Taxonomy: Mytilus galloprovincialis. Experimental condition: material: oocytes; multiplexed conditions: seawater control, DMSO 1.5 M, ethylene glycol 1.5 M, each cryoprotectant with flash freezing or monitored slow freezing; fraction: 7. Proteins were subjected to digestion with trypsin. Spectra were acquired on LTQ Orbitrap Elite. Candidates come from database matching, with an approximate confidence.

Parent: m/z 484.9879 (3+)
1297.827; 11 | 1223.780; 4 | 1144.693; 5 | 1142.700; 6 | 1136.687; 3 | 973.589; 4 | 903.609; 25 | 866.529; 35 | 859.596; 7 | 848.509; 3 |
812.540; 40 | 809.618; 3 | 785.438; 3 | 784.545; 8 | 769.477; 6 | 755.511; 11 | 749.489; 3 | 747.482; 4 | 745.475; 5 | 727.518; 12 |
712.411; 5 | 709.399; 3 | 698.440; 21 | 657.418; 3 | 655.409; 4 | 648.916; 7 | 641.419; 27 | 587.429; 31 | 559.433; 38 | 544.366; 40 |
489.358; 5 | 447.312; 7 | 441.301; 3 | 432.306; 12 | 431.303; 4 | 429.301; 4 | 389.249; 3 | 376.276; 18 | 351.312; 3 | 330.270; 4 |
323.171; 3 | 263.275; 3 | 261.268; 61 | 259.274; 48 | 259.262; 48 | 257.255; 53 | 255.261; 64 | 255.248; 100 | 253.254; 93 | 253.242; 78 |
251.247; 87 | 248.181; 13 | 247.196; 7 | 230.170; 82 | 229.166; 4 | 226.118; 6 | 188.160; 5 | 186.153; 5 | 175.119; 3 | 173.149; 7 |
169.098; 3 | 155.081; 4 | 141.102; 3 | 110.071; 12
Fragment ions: tag ion = 230.170 | y(3)+ = 544.366 | b(4)+ = 812.540 | a(1)+ = 559.433 | y(7)+ = 866.529 | b(1)+ = 587.429 | y(4)+ = 641.419 | y(5)+ = 698.440 | y(1)+ = 376.276 | a(3)+ = 727.518 | b(3)+ = 755.511 | a(4)+ = 784.545 | y(2)+ = 447.312 | y(6)+ = 769.477 | int(PAG) = 226.118 | y(2)-H2O+ = 429.301 | int(PAGP) = 323.171
Likeliest peptide: (+229.16)-K(+229.16)PAGPPAK(+229.16) (prob. 0.99)
Molecular formula: C59[13C]12H120N13[15N]3O15 | Bond coverage: 7 of 7 | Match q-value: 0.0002 | From protein: High mobility group protein B1 (MGAL_10B077304, A0A8B6H1K1) | Organism: Mytilus galloprovincialis | Observed mass: 1451.942 Da